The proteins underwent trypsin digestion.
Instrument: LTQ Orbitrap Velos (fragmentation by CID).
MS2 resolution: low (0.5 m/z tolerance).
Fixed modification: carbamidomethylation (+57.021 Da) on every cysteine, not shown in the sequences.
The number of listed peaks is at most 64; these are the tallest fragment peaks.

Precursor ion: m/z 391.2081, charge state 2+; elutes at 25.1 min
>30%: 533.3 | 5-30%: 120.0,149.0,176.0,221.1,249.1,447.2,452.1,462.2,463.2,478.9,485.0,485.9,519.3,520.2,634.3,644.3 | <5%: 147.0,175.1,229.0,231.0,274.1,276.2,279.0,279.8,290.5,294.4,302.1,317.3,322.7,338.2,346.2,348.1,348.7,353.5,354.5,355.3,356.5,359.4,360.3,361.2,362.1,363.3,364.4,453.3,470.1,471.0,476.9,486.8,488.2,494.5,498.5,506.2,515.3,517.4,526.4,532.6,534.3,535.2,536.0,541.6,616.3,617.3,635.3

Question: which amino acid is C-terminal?
Lysine, symbol K.

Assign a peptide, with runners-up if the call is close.
FTASVEK (0.99)

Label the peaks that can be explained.
y5 533.3, b2 249.1, a2 221.1, y6 634.3, y4 462.2, b3-H2O 302.1, y5+i 534.3, b2-H2O 231.0, y6-H2O 616.3, y5-H2O 515.3, b5-H2O 488.2, y1 147.0, b5 506.2, y2 276.2

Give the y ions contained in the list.
y1, y2, y4, y5 and y6.

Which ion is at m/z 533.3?
m/z 533.3 is labelled y5, which refers to the last 5 residues (ASVEK), charge 1+.

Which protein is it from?
Vacuolar protein sorting-associated protein 5 (VPS5, Q92331), residues 224 to 230.